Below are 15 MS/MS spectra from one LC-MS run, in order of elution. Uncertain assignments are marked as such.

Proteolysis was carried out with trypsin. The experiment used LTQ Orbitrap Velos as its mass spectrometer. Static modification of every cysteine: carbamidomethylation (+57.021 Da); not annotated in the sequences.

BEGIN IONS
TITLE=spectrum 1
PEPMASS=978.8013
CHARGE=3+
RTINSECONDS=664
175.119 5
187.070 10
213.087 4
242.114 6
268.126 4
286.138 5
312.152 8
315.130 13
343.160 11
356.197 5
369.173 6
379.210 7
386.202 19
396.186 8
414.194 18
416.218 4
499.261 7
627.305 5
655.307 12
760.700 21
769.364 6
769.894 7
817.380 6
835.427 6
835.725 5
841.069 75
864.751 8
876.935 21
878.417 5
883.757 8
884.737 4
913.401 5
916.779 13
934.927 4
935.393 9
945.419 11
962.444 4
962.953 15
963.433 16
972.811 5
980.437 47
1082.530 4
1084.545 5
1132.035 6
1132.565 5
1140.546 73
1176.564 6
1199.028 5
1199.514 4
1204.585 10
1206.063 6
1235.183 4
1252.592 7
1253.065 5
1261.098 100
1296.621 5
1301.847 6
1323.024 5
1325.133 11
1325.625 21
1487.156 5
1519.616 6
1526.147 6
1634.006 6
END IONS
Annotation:
y1 175.12
b2 187.07
internal-GAP[+15.9949] 242.11
b3-H2O 268.13
b3 286.14
b4 343.16
internal-PP[+15.9949]GT 369.17
a5 386.20
b5-H2O 396.19
b5 414.19
y4 416.22
a8 627.31
b8 655.31
y19 2+ 876.94
y30 3+ 883.76
y31 3+ 916.78
y21 2+ 962.95
prec-H2O 3+ 972.81
y25-NH3 2+ 1132.04
y25 2+ 1140.55
y27 2+ 1204.59
y28-NH3 2+ 1252.59
y28 2+ 1261.10
y29 2+ 1296.62
y30 2+ 1325.13
y30 2+ M+1 1325.63
Candidate sequences: {"GEVGAP[+15.9949]GAP[+15.9949]GGKGDSGAP[+15.9949]GERGPP[+15.9949]GTAGIP[+15.9949]GAR": "35%"}

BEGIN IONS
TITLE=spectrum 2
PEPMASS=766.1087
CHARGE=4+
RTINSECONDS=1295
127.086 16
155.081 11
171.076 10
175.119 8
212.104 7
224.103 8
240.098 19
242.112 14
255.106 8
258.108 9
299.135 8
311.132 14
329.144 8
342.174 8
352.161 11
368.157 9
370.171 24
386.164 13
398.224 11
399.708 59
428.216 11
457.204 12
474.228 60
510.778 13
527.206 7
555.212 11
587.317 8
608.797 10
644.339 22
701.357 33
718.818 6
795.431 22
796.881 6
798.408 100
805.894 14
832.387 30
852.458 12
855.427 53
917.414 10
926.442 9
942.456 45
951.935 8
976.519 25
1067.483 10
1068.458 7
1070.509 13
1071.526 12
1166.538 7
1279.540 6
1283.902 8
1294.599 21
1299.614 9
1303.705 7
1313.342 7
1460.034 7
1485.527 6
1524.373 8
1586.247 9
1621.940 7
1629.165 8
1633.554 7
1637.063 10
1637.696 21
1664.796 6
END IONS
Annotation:
a2 127.09
b2 155.08
internal-P[+15.9949]G 171.08
y1 175.12
internal-GPG 212.10
b3-H2O 224.10
internal-GEA-H2O 240.10
b3 242.11
internal-GEA 258.11
b4 299.14
internal-SGAP[+15.9949] 329.14
y7-H2O 2+ 342.17
b5-H2O 352.16
b5 370.17
internal-P[+15.9949]GSAG 386.16
y8 2+ 399.71
y9 2+ 428.22
y4-NH3 457.20
y4 474.23
y5 587.32
y6 644.34
y7 701.36
b17 2+ 718.82
y8 798.41
b20 2+ 832.39
y9 855.43
b22 2+ 917.41
y10 942.46
b23-H2O 2+ 951.94
y12 1070.51
b32 2+ 1294.60
Candidate sequences: {"GPSGAP[+15.9949]GPDGNKGEAGAVGAP[+15.9949]GSAGASGPGGLP[+15.9949]GER": "30%"}

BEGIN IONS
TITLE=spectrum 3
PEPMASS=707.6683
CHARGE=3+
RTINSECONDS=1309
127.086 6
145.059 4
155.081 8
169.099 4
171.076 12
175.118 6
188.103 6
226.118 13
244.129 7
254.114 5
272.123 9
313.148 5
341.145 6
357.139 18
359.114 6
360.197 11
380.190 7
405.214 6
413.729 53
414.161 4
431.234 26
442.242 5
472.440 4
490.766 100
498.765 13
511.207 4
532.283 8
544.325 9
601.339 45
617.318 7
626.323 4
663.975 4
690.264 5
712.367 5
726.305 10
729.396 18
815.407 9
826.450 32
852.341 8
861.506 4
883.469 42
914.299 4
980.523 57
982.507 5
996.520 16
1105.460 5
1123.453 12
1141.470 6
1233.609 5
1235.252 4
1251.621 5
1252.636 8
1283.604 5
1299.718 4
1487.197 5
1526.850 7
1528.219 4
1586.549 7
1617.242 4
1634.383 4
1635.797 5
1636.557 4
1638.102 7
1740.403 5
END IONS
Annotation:
internal-GP-CO 127.09
b2 145.06
internal-GP 155.08
internal-P[+15.9949]G 171.08
y1 175.12
internal-PQ 226.12
internal-P[+15.9949]GT-H2O 254.11
internal-P[+15.9949]GT 272.12
internal-PAGS 313.15
internal-ADGP 341.15
internal-P[+15.9949]GAD 357.14
y3 360.20
internal-PGPQ 380.19
y8-NH3 2+ 405.21
y8 2+ 413.73
internal-P[+15.9949]GADG 414.16
y4 431.23
y9 2+ 442.24
y10 2+ 490.77
y11-H2O 2+ 532.28
y6 601.34
y13-H2O 2+ 617.32
y13 2+ 626.32
y7-NH3 712.37
b9 726.31
y7 729.40
y8 826.45
b11-H2O 852.34
y9 883.47
y10 980.52
b14-H2O 1123.45
b14 1141.47
Candidate sequences: {"GSP[+15.9949]GADGPAGSP[+15.9949]GTPGPQGIAGQR": "65%"}

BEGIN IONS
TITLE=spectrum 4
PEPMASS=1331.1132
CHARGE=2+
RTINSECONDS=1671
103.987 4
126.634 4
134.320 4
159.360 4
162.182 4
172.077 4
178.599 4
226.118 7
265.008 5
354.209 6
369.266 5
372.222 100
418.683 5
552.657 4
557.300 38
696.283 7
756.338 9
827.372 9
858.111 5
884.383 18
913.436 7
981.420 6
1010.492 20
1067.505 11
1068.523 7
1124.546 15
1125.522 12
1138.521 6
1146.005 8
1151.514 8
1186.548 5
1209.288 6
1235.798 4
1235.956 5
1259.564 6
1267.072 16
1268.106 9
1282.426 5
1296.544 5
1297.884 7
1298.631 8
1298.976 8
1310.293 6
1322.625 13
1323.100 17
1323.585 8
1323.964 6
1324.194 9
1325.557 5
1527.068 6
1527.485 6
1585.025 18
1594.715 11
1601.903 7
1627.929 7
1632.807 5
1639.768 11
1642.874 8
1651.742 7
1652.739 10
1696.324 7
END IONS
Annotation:
internal-QP 226.12
y4-H2O 354.21
y4 372.22
y6 557.30
b8 756.34
b9 827.37
b10 884.38
y10 913.44
b11 981.42
y11 1010.49
y12 1067.51
y25 2+ 1124.55
b13 1151.51
y28 2+ 1267.07
prec-NH3 2+ 1322.63
b18 1594.72
b19 1651.74
b19 M+1 1652.74
Candidate sequences: {"GAP[+15.9949]GDRGEAGPP[+15.9949]GPAGFAGPP[+15.9949]GADGQPGAK": "35%"}

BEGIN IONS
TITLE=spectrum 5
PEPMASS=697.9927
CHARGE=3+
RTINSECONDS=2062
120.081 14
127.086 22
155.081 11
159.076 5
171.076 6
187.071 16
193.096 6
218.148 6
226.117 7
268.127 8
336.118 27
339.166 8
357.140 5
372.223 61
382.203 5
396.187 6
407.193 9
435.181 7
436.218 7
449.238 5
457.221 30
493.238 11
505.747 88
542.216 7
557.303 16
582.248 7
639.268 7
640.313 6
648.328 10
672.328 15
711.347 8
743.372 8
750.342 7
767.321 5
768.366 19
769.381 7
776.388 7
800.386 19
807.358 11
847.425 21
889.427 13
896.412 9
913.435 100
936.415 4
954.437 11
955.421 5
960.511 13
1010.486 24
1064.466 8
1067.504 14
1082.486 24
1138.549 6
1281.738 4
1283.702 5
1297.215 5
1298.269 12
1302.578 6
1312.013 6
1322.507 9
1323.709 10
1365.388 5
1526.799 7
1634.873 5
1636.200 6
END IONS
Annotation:
F immonium 120.08
internal-GP-CO 127.09
internal-GP 155.08
a2 159.08
internal-P[+15.9949]G 171.08
b2 187.07
y2 218.15
internal-QP 226.12
internal-GPP[+15.9949] 268.13
internal-AGPP[+15.9949] 339.17
internal-P[+15.9949]GAD 357.14
y4 372.22
internal-P[+15.9949]GPAG 396.19
internal-PP[+15.9949]GPA 436.22
y10 2+ 457.22
internal-PP[+15.9949]GPAG 493.24
y11 2+ 505.75
internal-P[+15.9949]GADGQ 542.22
y6 557.30
b7 582.25
y7 672.33
y8 743.37
b9 750.34
y9 800.39
b10 807.36
y20 2+ 889.43
y10-NH3 896.41
y10 913.44
b11-H2O 936.42
y11 1010.49
b13-H2O 1064.47
y12 1067.50
b13 1082.49
y13 1138.55
Candidate sequences: {"GEAGPP[+15.9949]GPAGFAGPP[+15.9949]GADGQPGAK": "70%"}

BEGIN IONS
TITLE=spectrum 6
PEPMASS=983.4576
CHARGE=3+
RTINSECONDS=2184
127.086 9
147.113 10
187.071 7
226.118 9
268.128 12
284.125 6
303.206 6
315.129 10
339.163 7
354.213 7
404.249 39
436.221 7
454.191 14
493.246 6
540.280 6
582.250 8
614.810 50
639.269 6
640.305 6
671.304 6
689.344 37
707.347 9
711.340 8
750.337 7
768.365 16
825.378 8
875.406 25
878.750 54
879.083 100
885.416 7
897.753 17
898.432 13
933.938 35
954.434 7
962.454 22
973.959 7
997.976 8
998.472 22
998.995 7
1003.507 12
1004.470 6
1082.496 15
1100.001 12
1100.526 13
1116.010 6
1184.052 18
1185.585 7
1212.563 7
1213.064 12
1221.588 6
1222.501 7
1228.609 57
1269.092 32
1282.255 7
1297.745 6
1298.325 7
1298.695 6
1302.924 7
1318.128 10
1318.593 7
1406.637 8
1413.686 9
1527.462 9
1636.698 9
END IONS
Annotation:
y1 147.11
b2 187.07
internal-QP 226.12
internal-GPP[+15.9949] 268.13
y3 303.21
b4 315.13
internal-AGPP[+15.9949] 339.16
internal-PGAK 354.21
y4 404.25
internal-PP[+15.9949]GAD 454.19
y10-H2O 2+ 493.25
b7 582.25
y13 2+ 614.81
y7 689.34
y15 2+ 707.35
b9 750.34
y9 875.41
y19 2+ 885.42
y30 3+ 897.75
y20 2+ 933.94
b11 954.43
y21 2+ 962.45
y22 2+ 997.98
y10 1003.51
b13 1082.50
y24 2+ 1100.00
y26 2+ 1184.05
y27 2+ 1212.56
y27 2+ M+1 1213.06
y13 1228.61
y28 2+ 1269.09
y15 1413.69
Candidate sequences: {"GEAGPP[+15.9949]GPAGFAGPP[+15.9949]GADGQPGAKGEP[+15.9949]GDTGVK": "75%"}

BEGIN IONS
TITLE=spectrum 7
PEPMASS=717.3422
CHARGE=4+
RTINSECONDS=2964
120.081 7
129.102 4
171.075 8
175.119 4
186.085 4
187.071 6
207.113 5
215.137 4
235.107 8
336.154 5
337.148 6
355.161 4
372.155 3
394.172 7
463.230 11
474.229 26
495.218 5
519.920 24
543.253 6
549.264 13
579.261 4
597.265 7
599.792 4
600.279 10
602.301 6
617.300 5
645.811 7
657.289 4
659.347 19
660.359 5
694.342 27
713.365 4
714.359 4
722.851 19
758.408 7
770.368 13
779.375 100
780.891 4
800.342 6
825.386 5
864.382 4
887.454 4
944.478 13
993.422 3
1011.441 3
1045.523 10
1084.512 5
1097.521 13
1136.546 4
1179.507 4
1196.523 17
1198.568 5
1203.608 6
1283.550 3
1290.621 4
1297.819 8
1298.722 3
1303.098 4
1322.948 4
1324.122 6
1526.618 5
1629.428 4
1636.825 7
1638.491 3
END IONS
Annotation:
F immonium 120.08
internal-P[+15.9949]G 171.08
y1 175.12
internal-QG 186.09
b2 187.07
internal-P[+15.9949]GPS 355.16
b4 372.16
y14 3+ 463.23
y4 474.23
y16 3+ 519.92
internal-PP[+15.9949]GFQ 543.25
b7 597.27
internal-PP[+15.9949]GFQG 600.28
y12 2+ 602.30
y13 2+ 645.81
y6 659.35
y14 2+ 694.34
y15 2+ 722.85
y7 758.41
y16-H2O 2+ 770.37
y16 2+ 779.38
b10 864.38
y8 887.45
y9 944.48
b11 1011.44
y10 1045.52
b13-NH3 1179.51
b13 1196.52
y13 1290.62
Candidate sequences: {"GEQGPAGPP[+15.9949]GFQGLP[+15.9949]GPSGTTGEVGKP[+15.9949]GER": "70%"}

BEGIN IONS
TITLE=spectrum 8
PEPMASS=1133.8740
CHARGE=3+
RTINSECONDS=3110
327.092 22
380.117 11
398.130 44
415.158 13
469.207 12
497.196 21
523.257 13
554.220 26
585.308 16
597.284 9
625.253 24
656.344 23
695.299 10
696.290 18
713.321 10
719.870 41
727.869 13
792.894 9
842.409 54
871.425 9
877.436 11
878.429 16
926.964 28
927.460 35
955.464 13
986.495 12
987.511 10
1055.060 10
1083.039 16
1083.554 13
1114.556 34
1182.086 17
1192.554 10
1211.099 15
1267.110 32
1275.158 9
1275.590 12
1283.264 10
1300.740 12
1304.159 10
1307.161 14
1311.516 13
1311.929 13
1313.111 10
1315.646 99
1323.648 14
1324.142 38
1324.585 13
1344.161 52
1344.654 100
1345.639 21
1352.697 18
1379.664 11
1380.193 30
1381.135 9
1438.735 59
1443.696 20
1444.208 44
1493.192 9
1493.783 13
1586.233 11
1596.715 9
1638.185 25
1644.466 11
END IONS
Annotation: no assignments
Candidate sequences: unassigned

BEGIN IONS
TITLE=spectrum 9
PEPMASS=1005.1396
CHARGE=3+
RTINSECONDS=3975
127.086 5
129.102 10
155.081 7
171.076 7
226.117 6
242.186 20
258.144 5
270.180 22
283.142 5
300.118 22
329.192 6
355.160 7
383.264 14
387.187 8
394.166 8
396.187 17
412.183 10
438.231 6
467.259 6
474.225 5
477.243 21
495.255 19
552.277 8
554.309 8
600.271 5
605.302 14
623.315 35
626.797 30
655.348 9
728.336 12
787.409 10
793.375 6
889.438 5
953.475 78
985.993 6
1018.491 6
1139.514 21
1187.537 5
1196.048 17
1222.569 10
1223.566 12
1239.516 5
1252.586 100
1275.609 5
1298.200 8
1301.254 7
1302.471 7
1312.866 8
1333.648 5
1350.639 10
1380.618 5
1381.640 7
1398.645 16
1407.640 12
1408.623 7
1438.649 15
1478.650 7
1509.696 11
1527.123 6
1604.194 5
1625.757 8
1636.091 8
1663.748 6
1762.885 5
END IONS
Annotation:
a2 127.09
b2 155.08
internal-P[+15.9949]G 171.08
internal-PQ 226.12
internal-GEP[+15.9949] 300.12
y3 329.19
internal-PAGE 355.16
b5 396.19
internal-PP[+15.9949]GAV 438.23
a6 467.26
y10 2+ 477.24
b6 495.26
b7 552.28
y6 554.31
internal-P[+15.9949]GPQGF 600.27
b8-H2O 605.30
b8 623.32
y13 2+ 626.80
y7 655.35
b10 793.38
y10 953.48
b12 1018.49
y24 2+ 1139.51
y25-NH3 2+ 1187.54
y25 2+ 1196.05
b14 1222.57
b14 M+1 1223.57
y13 1252.59
b15 1350.64
y14 1381.64
b16 1407.64
y15 1438.65
y16 1509.70
y18 1663.75
Candidate sequences: {"GPP[+15.9949]GAVGAP[+15.9949]GPQGFQGPAGEP[+15.9949]GEP[+15.9949]GQTGPAGPR": "70%", "GP[+15.9949]PGAVGAP[+15.9949]GPQGFQGPAGEP[+15.9949]GEP[+15.9949]GQTGPAGPR": "5%"}
These differ only in where the modification sits.

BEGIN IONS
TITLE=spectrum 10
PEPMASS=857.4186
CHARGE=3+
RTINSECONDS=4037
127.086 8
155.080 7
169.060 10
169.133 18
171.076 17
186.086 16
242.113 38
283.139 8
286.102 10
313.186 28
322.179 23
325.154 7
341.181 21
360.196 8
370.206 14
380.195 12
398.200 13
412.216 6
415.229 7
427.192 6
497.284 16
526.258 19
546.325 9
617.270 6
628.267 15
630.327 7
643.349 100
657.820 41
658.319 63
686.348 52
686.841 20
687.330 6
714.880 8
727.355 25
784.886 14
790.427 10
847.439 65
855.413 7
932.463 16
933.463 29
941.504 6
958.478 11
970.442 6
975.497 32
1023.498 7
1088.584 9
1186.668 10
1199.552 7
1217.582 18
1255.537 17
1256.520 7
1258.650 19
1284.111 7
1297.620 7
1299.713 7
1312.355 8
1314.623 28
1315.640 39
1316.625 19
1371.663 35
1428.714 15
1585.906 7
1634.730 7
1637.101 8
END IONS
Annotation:
b2-NH3 169.06
b2 186.09
internal-P[+15.9949]GA 242.11
internal-GPQ 283.14
y6 2+ 322.18
internal-P[+15.9949]GAV 341.18
y3 360.20
internal-P[+15.9949]GAVG 398.20
internal-P[+15.9949]GLQ 412.22
b5 427.19
b6 526.26
internal-PQGYNG 617.27
y6 643.35
y13 2+ 686.35
y7 790.43
y8 847.44
y9-NH3 958.48
y9 975.50
y10 1088.58
b13 1199.55
y12 1258.65
y14 1428.71
Candidate sequences: {"GQP[+15.9949]GAVGPQGYNGP[+15.9949]P[+15.9949]GLQGFP[+15.9949]GLQGR": "35%"}

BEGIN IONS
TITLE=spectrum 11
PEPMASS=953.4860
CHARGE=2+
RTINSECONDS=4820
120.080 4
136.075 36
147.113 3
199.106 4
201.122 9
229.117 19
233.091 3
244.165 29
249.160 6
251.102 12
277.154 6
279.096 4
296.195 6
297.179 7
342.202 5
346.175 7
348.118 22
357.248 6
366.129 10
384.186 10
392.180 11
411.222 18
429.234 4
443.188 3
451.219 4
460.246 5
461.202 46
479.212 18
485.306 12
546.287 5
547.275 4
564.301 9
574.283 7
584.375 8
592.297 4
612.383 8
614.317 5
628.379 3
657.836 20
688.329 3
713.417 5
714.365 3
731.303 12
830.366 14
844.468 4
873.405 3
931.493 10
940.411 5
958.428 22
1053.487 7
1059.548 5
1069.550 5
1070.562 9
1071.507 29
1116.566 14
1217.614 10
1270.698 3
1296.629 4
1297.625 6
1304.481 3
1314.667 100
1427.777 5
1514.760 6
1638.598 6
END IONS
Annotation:
Y immonium 136.08
y1 147.11
internal-PT 199.11
a2 201.12
b2 229.12
internal-YS-H2O 233.09
y2 244.17
internal-YS 251.10
internal-N[+0.9840]Y 279.10
internal-SME 348.12
y3 357.25
internal-N[+0.9840]YS 366.13
internal-PTGQ 384.19
b3 392.18
a4 451.22
b4-H2O 461.20
b4 479.21
y4 485.31
a5 564.30
b5-H2O 574.28
y5 584.38
b5 592.30
y12 2+ 657.84
y6 713.42
y8 931.49
y9 1059.55
y10 1116.57
y11 1217.61
y12 1314.67
Candidate sequences: {"LN[+0.9840]YSLPTGQSMEVQLPK": "98%"}
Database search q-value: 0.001
Residues whose order the peaks leave open: L1-N2, S10-M11

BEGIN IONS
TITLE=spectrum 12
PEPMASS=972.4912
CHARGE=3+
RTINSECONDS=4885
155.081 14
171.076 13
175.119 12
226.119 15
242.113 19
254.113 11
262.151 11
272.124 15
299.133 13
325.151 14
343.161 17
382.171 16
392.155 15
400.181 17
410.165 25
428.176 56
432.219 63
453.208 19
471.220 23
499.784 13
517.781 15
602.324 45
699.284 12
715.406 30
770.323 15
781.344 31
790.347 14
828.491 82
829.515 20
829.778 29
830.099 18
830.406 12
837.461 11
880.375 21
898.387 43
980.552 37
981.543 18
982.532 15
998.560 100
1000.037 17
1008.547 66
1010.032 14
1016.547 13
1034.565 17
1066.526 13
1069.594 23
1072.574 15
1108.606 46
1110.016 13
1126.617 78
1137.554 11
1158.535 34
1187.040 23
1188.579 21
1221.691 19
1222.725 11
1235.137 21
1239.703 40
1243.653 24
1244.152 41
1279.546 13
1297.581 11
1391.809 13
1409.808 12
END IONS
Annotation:
b2 155.08
internal-P[+15.9949]G 171.08
y1 175.12
internal-PQ 226.12
b3 242.11
internal-P[+15.9949]GT-H2O 254.11
y2 262.15
internal-P[+15.9949]GT 272.12
b4 299.13
internal-P[+15.9949]GTA 343.16
a5 400.18
b5-H2O 410.17
b5 428.18
y4 432.22
internal-P[+15.9949]GTAGA 471.22
y10 2+ 499.78
y6 602.32
y7 715.41
b9 770.32
y8 828.49
y18-H2O 2+ 837.46
b11-H2O 880.38
b11 898.39
y10-H2O 980.55
y10 998.56
y11 1069.59
y12-H2O 1108.61
y12 1126.62
y13-H2O 1221.69
y13 1239.70
y15 1409.81
Candidate sequences: {"GPSGEP[+15.9949]GTAGAPGTAGPQGLLGAP[+15.9949]GILGLP[+15.9949]GSR": "40%"}

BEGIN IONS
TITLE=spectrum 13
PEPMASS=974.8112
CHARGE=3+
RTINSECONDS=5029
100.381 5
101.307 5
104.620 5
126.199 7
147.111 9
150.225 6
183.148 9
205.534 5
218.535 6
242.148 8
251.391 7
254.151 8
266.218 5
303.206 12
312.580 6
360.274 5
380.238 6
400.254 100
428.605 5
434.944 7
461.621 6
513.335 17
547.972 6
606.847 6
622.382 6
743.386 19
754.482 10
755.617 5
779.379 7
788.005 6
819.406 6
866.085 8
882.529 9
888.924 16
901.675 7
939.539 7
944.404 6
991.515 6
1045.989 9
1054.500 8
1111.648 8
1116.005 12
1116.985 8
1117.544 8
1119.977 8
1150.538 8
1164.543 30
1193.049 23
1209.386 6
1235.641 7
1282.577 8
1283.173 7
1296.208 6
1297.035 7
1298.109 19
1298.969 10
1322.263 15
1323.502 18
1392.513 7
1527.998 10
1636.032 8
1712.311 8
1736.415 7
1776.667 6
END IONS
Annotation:
y1 147.11
internal-PGV 254.15
y3 303.21
y4 400.25
y5 513.34
y7 754.48
y8 882.53
y10 1111.65
Candidate sequences: {"SSVGETVYGGSDELSDDITQQQLLPGVK": "90%"}
Residues whose order the peaks leave open: S1-I18, T19-Q20, Q22-L23, G26-V27

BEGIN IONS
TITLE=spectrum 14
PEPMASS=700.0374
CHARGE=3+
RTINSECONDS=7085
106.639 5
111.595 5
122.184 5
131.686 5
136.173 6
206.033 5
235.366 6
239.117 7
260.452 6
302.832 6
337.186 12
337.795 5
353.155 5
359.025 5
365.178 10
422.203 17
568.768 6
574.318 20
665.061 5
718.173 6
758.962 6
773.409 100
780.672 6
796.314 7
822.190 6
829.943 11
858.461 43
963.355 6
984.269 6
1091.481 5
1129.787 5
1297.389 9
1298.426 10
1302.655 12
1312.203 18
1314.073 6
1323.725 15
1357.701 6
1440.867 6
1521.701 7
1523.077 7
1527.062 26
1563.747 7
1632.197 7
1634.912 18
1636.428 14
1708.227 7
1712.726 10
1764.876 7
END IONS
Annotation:
b4-H2O 365.18
b5-H2O 422.20
y12 2+ 574.32
y16 2+ 773.41
y17 2+ 829.94
y18 2+ 858.46
Candidate sequences: {"EGPVGLP[+15.9949]GIDGRP[+15.9949]GPIGPAGPR": "30%"}

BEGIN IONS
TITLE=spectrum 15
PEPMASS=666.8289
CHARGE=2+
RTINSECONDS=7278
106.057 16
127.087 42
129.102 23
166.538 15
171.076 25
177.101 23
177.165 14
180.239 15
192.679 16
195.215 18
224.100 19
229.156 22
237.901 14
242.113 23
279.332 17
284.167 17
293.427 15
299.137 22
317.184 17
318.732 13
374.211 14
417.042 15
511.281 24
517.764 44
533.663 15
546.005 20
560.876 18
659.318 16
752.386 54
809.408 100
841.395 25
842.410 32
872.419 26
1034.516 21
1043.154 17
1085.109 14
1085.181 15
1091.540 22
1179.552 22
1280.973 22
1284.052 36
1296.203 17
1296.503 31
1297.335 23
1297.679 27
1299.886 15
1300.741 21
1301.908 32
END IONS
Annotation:
a2 127.09
y1-H2O 129.10
b3-H2O 224.10
b3 242.11
b4 299.14
y5 511.28
y11 2+ 517.76
y8 752.39
y9 809.41
y11 1034.52
y12 1091.54
Candidate sequences: {"GPSGPQGPSGPP[+15.9949]GPK": "35%"}